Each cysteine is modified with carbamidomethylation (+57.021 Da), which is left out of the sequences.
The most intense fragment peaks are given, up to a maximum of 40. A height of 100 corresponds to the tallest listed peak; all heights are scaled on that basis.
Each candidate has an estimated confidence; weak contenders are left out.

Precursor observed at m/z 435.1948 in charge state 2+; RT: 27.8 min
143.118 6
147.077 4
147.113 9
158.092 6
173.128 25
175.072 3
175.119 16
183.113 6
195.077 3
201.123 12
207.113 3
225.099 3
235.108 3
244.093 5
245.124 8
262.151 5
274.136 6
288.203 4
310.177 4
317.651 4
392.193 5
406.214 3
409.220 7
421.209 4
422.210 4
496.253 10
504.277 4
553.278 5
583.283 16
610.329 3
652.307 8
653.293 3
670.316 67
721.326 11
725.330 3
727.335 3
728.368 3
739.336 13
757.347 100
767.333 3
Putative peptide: GSGDFCVK
ID confidence: probable
Other candidates: none found
Mods: only the fixed ones; Formula: C36H56N10O13S; Calculated monoisotopic mass: 868.3749 Da; Precursor mass error: +0.2 ppm; Intensity explained: 5%; Cleavages seen: 4 of 7; Stretches of unproven order: G1-S2, G3-D4, C6-V7
Labelled peaks: [(147.113, "y1"), (406.214, "y3"), (553.278, "y4"), (725.330, "y6")]

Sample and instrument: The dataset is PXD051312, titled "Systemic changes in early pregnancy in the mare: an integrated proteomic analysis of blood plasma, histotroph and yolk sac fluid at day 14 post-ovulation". organism=Equus caballus. The protease used was trypsin. The fragmentation method was HCD.